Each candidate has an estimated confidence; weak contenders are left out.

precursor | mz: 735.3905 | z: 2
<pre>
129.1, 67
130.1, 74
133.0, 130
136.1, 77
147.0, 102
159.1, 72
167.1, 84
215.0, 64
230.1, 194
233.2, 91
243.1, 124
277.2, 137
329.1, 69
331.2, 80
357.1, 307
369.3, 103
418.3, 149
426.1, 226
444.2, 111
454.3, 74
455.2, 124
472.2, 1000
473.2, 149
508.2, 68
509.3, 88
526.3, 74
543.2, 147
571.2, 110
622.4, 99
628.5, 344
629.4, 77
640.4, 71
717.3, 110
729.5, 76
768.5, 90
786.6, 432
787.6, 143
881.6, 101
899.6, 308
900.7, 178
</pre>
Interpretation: [-17.0265]-QMNDVLGTPLSALK (99%)
Mods: cyclisation to pyroglutamate on the N-terminus
Theoretical neutral mass: 1468.7596 Da
Intensity explained: 73%
Bonds covered: 10 of 13
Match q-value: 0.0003
From protein: Reiske iron-sulfur protein, mitochondrial (Tb09.211.4700, Q38D40)
Measured neutral mass: 1468.766 Da
Ion assignments:
472.2	b4
786.6	y8
628.5	y6
899.6	y9
357.1	b3
900.7	y9 isotope
473.2	b4 isotope
418.3	y4
543.2	a5
787.6	y8 isotope
455.2	b4-17
243.1	b2
444.2	a4
571.2	b5
147.0	y1
881.6	y9-18
768.5	y8-18
331.2	y3
629.4	y6 isotope
729.5	y7
454.3	b4-18
130.1	y1-17
329.1	a3
129.1	y1-18
215.0	a2

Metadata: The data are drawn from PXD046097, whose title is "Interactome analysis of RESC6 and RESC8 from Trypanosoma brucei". Species of origin: Trypanosoma brucei. Sample conditions: strain: procyclic form 29-13; material: mitochondrial extract; extract: streptavidin pulldown of biotinylated proteins; genotype: RESC6-TurboID, RESC14 RNAi. The digest was prepared with trypsin. How were the spectra acquired? On Orbitrap Fusion Lumos, using HCD. Fragment m/z values are accurate only to about 0.5.